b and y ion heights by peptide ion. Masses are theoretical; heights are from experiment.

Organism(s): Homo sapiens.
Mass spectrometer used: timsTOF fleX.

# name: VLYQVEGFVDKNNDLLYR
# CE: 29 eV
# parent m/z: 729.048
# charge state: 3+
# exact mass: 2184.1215
Mass	RA	label
504.28	57	b4
603.35	43	b5
625.33	36	y10++
639.84	100	b11++
679.38	53	y5
698.86	26	y11++
727.38	33	y12++
732.39	13	b6
791.90	37	y13++
793.42	15	y6
841.43	31	y14++
867.94	35	b15++
905.46	70	y15++
936.48	33	b8
986.99	69	y16++
1043.53	33	y17++
1278.67	28	b11

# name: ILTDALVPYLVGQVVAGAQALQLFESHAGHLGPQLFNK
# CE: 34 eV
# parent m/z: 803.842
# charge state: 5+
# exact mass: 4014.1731
Mass	RA	label
514.29	100	b5
627.37	50	b6
726.44	65	b7
803.44	55	y7
986.56	34	b9
1099.64	41	b10
1198.71	8	b11

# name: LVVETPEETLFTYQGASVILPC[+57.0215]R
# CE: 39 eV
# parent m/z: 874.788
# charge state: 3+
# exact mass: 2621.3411
Mass	RA	label
432.20	87	y3
441.27	30	b4
542.32	45	b5
545.29	53	y4
639.37	16	b6
658.37	100	y5
757.44	50	y6
844.47	37	y7
915.51	53	y8
972.53	48	y9
998.50	7	b9
1041.02	74	y18++
1100.59	43	y10
1258.66	23	b11
1359.70	7	b12

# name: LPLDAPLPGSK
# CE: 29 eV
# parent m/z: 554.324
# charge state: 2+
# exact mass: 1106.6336
Mass	RA	label
324.23	60	b3
388.22	70	y4
439.26	45	b4
510.29	65	b5
598.36	100	y6
607.34	27	b6
669.39	29	y7
720.43	32	b7
784.42	70	y8
897.50	75	y9
994.56	14	y10

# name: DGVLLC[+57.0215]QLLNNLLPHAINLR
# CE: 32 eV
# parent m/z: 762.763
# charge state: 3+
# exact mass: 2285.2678
Mass	RA	label
467.29	78	y8++
498.29	54	b5
694.41	46	y12++
786.38	25	b7
820.48	34	y7
895.00	100	y15++
951.54	76	y16++
1008.08	51	y17++
1012.55	23	b9
1046.65	31	y9

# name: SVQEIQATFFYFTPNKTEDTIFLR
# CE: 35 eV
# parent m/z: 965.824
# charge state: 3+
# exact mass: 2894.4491
Mass	RA	label
444.21	43	b4
557.29	85	b5
649.40	93	y5
667.36	60	y11++
685.35	76	b6
717.88	100	y12++
756.39	86	b7
1020.02	67	y16++
1070.54	75	y17++
1106.06	99	y18++
1170.09	84	y19++
1226.63	65	y20++
1333.71	69	y11
1355.18	71	y22++